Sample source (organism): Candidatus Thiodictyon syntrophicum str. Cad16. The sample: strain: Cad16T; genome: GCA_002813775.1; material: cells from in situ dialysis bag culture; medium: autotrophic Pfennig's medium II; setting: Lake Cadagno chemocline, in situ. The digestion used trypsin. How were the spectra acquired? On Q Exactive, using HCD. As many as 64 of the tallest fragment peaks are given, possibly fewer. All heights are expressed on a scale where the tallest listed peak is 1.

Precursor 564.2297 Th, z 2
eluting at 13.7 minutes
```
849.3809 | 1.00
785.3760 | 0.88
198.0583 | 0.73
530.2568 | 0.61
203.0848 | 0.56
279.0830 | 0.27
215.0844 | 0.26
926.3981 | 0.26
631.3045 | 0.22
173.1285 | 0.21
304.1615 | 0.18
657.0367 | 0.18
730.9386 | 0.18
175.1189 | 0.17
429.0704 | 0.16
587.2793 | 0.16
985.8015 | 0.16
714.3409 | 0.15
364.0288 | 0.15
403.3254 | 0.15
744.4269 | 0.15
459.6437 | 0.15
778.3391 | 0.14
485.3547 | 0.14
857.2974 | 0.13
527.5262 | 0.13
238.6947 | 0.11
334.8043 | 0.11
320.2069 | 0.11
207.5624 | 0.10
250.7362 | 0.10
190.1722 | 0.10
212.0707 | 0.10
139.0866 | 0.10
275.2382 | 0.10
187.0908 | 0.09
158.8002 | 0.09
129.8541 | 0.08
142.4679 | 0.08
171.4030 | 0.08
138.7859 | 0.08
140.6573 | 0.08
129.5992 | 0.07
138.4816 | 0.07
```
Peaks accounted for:
m/z 175.1189: y1 +R
m/z 304.1615: y2 +E
m/z 530.2568: y4 +PE
m/z 631.3045: y5 +T
m/z 778.3391: y6 +M(ox)
m/z 849.3809: y7 +A
m/z 279.0830: b2 +M(ox)M
m/z 714.3409: y6-CH4SO
m/z 785.3760: y7-CH4SO
m/z 215.0844: b2-CH4SO
Proposed sequence: M(ox)MAM(ox)TPEER (55%); else MM(ox)AM(ox)TPEER (45%)
Same sequence; the site is what is uncertain.
Neutral mass: 1126.445 Da